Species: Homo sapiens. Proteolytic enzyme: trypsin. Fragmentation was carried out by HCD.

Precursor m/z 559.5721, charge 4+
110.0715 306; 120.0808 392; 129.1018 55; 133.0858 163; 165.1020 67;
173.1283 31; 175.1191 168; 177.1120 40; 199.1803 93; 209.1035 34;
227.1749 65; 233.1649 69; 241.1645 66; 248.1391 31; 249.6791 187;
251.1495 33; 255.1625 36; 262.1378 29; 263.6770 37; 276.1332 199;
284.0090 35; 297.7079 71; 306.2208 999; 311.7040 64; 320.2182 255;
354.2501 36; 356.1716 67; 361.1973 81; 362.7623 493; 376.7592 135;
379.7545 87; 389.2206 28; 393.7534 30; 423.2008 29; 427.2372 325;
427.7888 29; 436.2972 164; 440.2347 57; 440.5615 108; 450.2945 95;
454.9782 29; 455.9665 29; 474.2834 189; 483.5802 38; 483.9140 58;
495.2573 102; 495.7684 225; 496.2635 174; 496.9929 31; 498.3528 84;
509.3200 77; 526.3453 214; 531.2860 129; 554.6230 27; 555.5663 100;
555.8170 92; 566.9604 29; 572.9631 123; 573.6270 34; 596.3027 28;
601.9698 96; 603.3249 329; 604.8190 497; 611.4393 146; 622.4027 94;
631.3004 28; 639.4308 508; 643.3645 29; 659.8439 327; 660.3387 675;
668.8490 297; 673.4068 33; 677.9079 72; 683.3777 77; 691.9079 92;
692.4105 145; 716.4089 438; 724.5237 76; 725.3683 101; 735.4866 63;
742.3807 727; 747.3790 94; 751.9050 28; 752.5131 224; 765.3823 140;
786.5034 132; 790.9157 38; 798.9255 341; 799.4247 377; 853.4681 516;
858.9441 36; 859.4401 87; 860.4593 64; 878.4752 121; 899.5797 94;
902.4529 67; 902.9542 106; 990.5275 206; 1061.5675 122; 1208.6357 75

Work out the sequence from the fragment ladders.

At charge 4+, a precursor m/z of 559.5721 gives a neutral mass of 2234.259 Da.

From a start of water plus a proton (19.018), the y ions read from the C-terminal end:
y1 175.1191: +156.1013 = R
y2 361.1973: +186.0782 = W
y3 474.2834: +113.0861 = L/I
y4 603.3249: +129.0415 = E
y5 716.4089: +113.0840 = L/I
y6 853.4681: +137.0592 = H
y7 990.5275: +137.0594 = H
y8 1061.5675: +71.0400 = A
y9 1208.6357: +147.0682 = F
How far from the last y ion to MH+? 1026.63 = a stretch of undetermined residues

b series, read from the N-terminus, starting from a proton (1.007):
b 526.3453: +525.3380 = a stretch of undetermined residues
b 639.4308: +113.0855 = L/I
b 752.5131: +113.0823 = L/I
b 899.5797: +147.0666 = F

From b 899.5797, y 1208.6357 and the neutral mass: 128.06 = Q

These singly charged ions give only part of the sequence: [525.3380 Da]LLFQFAHHLELWR. Mass does not tell L from I, so L stands for either.

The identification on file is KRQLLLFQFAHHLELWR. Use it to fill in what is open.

525.3380: KRQL, 525.339 by calculation
Whole peptide: calculated 2234.259 Da, measured 2234.259.

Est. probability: 0.99
Assignments: imm. H = 110.07, imm. F = 120.08, y1 = 175.12, int. LL-CO = 199.18, int. AH = 209.10, int. LL = 227.17, int. FQ-CO = 248.14, int. HL = 251.15, b4-NH3++ = 255.16, b4++ = 263.68, int. FQ = 276.13, b5-NH3++ = 311.70, b5++ = 320.22, int. FAH = 356.17, y2 = 361.20, b6++ = 376.76, int. LFQ = 389.22, int. FQF = 423.20, y6++ = 427.24, b7++ = 450.29, y3 = 474.28, y11+++ = 495.26, y7++ = 495.77, a4 = 498.35, b4-NH3 = 509.32, b4 = 526.35, y8++ = 531.29, y9-NH3++ = 596.30, y4 = 603.32, y9++ = 604.82, a5 = 611.44, b5-NH3 = 622.40, b5 = 639.43, y10-H2O++ = 659.84, y10-NH3++ = 660.34, y10++ = 668.85, b11++ = 691.91, b11++ 13C = 692.41, y5 = 716.41, a6 = 724.52, b6-NH3 = 735.49, y11++ = 742.38, b6 = 752.51, y12++ = 798.93, y12++ 13C = 799.42, y6 = 853.47, b7 = 899.58, y7 = 990.53, y8 = 1061.57, y9 = 1208.64